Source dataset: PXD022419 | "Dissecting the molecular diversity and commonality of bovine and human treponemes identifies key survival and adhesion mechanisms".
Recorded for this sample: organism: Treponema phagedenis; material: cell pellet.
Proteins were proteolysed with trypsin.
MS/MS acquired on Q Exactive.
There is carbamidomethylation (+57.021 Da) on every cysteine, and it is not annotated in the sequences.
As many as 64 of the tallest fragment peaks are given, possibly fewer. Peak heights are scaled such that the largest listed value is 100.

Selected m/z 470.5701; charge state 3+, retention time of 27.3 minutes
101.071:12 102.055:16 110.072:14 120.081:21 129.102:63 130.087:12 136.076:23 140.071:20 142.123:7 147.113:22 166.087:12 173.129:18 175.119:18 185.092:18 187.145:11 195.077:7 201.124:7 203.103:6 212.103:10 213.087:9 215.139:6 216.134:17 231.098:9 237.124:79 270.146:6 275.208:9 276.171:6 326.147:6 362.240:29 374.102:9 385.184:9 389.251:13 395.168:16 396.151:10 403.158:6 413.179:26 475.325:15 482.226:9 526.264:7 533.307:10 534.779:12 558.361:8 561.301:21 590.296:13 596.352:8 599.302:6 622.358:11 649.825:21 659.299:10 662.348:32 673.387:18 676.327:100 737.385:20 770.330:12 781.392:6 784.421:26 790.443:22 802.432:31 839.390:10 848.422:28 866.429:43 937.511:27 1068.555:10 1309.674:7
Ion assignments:
y1+ +K	147.113
y2+ +K	275.208
y3+ +S	362.240
y4+ +I	475.325
y5+ +M(+15.99)	622.358
y6+ +D	737.385
y7+ +E	866.429
y1-H2O+	129.102
y1-NH3+	130.087
y5-CH4SO+	558.361
y6-CH4SO+	673.387
y7-CH4SO+	802.432
y7-H2O+	848.422
b2-H2O+	212.103
b2-NH3+	213.087
b3-H2O+	326.147
b4-H2O+	413.179
b5-H2O+	526.264
b7-H2O+	770.330
a1+	101.071
E immonium	102.055
Possible sequences:
#1 QTNSIEDM(+15.99)ISKK (99%)
Molecular formula: C57H100N16O23S | Mass error: +1.2 ppm | Backbone bonds with an ion: 7 of 11 | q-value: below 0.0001 | Measured neutral mass: 1408.688 Da
Probable co-eluting peptide: LTEMFKEETKR (3+), giving y1+ 175.119, b2+ 215.139, y4+ 533.307, y5+ 662.348, y6+ 790.443, y7+ 937.511, y8+ 1068.555